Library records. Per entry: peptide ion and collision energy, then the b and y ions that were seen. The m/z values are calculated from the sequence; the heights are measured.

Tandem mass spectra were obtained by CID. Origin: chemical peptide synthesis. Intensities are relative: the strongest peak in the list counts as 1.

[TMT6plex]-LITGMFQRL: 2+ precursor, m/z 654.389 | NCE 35
288.203 -> 0.020 (y2+)
343.254 -> 0.640 (b1+)
416.262 -> 0.070 (y3+)
426.723 -> 0.010 (y7++)
456.338 -> 0.460 (b2+)
483.265 -> 0.010 (y8++)
557.386 -> 0.230 (b3+)
563.330 -> 0.070 (y4+)
588.842 -> 1.000 (b8++)
614.407 -> 0.250 (b4+)
694.370 -> 0.060 (y5+)
745.448 -> 0.700 (b5+)
751.392 -> 0.330 (y6+)
852.440 -> 0.800 (y7+)
892.516 -> 0.410 (b6+)
965.524 -> 0.980 (y8+)
1020.575 -> 0.280 (b7+)

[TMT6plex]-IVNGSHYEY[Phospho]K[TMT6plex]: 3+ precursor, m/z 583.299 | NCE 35
310.156 -> 0.010 (y2++)
343.254 -> 0.050 (b1+)
374.678 -> 0.040 (y3++)
376.276 -> 0.300 (y1+)
419.243 -> 0.550 (b6++)
442.323 -> 0.060 (b2+)
456.209 -> 0.390 (y4++)
500.774 -> 0.240 (b7++)
524.739 -> 0.260 (y5++)
556.366 -> 1.000 (b3+)
565.296 -> 0.700 (b8++)
568.255 -> 0.450 (y6++)
596.766 -> 0.040 (y7++)
613.387 -> 0.120 (b4+)
619.305 -> 0.370 (y2+)
653.787 -> 0.030 (y8++)
686.810 -> 0.170 (b9++)
700.419 -> 0.390 (b5+)
703.321 -> 0.090 (y9++)
748.348 -> 0.100 (y3+)
837.478 -> 0.200 (b6+)
911.411 -> 0.420 (y4+)
1048.470 -> 0.010 (y5+)

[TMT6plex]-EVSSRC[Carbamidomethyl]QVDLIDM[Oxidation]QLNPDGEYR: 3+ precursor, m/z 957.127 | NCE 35
338.182 -> 0.111 (y2+)
524.246 -> 0.361 (y4+)
645.819 -> 0.722 (b9++)
702.361 -> 0.111 (b10++)
736.326 -> 0.139 (y6+)
758.903 -> 0.111 (b11++)
816.417 -> 1.000 (b12++)
850.369 -> 0.139 (y7+)
889.934 -> 0.083 (b13++)
948.477 -> 0.056 (b6+)
963.453 -> 0.028 (y8+)
1010.506 -> 0.083 (b15++)
1067.527 -> 0.139 (b16++)
1173.567 -> 0.583 (b18++)
1175.604 -> 0.083 (b8+)
1238.547 -> 0.278 (y10+)
1266.599 -> 0.083 (b20++)
1290.631 -> 0.083 (b9+)
1348.131 -> 0.028 (b21++)
1353.574 -> 0.028 (y11+)
1516.799 -> 0.083 (b11+)
1579.742 -> 0.139 (y13+)
1631.826 -> 0.056 (b12+)

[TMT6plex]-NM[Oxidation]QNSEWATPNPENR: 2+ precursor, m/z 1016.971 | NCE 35
515.257 -> 0.286 (y4+)
726.353 -> 1.000 (y6+)
827.401 -> 0.571 (y7+)
898.438 -> 0.286 (y8+)
949.425 -> 0.428 (b6+)
1084.517 -> 0.571 (y9+)
1135.504 -> 0.143 (b7+)
1206.541 -> 0.286 (b8+)
1300.592 -> 0.143 (y11+)
1307.589 -> 0.428 (b9+)
1414.635 -> 0.143 (y12+)

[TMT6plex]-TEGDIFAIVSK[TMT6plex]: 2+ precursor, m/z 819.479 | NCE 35
331.218 -> 0.060 (b1+)
376.276 -> 0.150 (y1+)
460.260 -> 0.150 (b2+)
463.308 -> 0.370 (y2+)
517.282 -> 0.030 (b3+)
561.342 -> 0.020 (y8++)
562.376 -> 0.400 (y3+)
632.309 -> 1.000 (b4+)
675.460 -> 0.240 (y4+)
745.393 -> 0.290 (b5+)
746.497 -> 0.330 (y5+)
892.461 -> 0.290 (b6+)
893.566 -> 0.420 (y6+)
963.498 -> 0.410 (b7+)
1006.650 -> 0.650 (y7+)
1076.583 -> 0.380 (b8+)
1121.677 -> 0.040 (y8+)
1175.651 -> 0.240 (b9+)
1178.698 -> 0.230 (y9+)
1262.683 -> 0.070 (b10+)
1307.741 -> 0.090 (y10+)